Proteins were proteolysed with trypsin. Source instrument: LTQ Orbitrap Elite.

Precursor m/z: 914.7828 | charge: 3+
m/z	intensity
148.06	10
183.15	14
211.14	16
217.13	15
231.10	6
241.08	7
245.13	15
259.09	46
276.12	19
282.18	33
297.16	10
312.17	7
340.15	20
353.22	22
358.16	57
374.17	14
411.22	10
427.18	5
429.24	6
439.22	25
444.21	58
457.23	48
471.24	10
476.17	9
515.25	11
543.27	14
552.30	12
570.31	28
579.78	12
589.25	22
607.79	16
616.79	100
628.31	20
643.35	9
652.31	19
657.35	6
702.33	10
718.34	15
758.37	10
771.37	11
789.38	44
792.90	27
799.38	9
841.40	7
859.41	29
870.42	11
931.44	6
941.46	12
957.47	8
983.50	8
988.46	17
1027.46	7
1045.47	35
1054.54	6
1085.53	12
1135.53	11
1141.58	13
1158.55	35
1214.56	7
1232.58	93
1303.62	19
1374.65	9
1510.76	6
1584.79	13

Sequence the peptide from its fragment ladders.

At charge 3+, a precursor m/z of 914.7828 gives a neutral mass of 2741.327 Da.

y series, reading in from the C-terminus, initial value water plus a proton (19.018):
y1 148.06: +129.04 = E
y2 276.12: +128.06 = Q
y4 444.21: +168.09 = tentatively A + P, order unknown
y5 515.25: +71.04 = A
y6 643.35: +128.10 = K
y7 758.37: +115.02 = D
y9 988.46: +230.09 = tentatively E + T, or M + V, order unknown
y10 1135.53: +147.07 = F
y11 1232.58: +97.05 = P
y12 1303.62: +71.04 = A
y13 1374.65: +71.03 = A
y15 1584.79: +210.14 = tentatively L/I + P, order unknown
Going from the last y ion to the whole peptide (MH+): 1157.54 = residues left unassigned

Start at 1.007 (a proton) and follow the b series from the N-terminus:
b2 259.09: +258.08 = maybe E + E
b3 358.16: +99.07 = V
b4 457.23: +99.07 = V
b5 570.31: +113.08 = L/I
b6 657.35: +87.04 = S
b(n) 1045.47: +388.12 = residues left unassigned
b(n) 1158.55: +113.08 = L/I
b(n) 1510.76: +352.21 = residues left unassigned

Combined: (258.08 Da)VVLS(388.12 Da)L(210.14 Da)AAPF(230.09 Da)DKA(168.09 Da)QE. These steps give only the mass of each gap. I and L are not distinguished.

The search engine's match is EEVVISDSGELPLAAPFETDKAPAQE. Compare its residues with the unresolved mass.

Gap 258.08 -> EE (258.085)
Gap 388.12 -> DSGE (388.123)
Gap 210.14 -> PL (210.137)
Gap 230.09 -> ET (230.090)
Gap 168.09 -> PA (168.090)
Calculated mass 2741.328 Da; observed 2741.327 Da.

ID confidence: confident
What each peak is:
- y1, 148.06
- internal LP, 211.14
- internal PF-CO, 217.13
- a2, 231.10
- b2-H2O, 241.08
- internal PF, 245.13
- b2, 259.09
- y2, 276.12
- internal PLA, 282.18
- internal PAQ, 297.16
- b3-H2O, 340.15
- internal PLAA, 353.22
- b3, 358.16
- internal PFE, 374.17
- y4-NH3, 427.18
- a4, 429.24
- b4-H2O, 439.22
- y4, 444.21
- b4, 457.23
- y5, 515.25
- b5-H2O, 552.30
- b5, 570.31
- y11-H2O^2+, 607.79
- y11^2+, 616.79
- y6, 643.35
- y12^2+, 652.31
- b6, 657.35
- internal PFETDK, 718.34
- y7, 758.37
- y15^2+, 792.90
- b8-H2O, 841.40
- y9, 988.46
- b10-H2O, 1027.46
- b10, 1045.47
- y10, 1135.53
- b11, 1158.55
- y11-H2O, 1214.56
- y11, 1232.58
- y12, 1303.62
- y13, 1374.65
- b15, 1510.76
- y15, 1584.79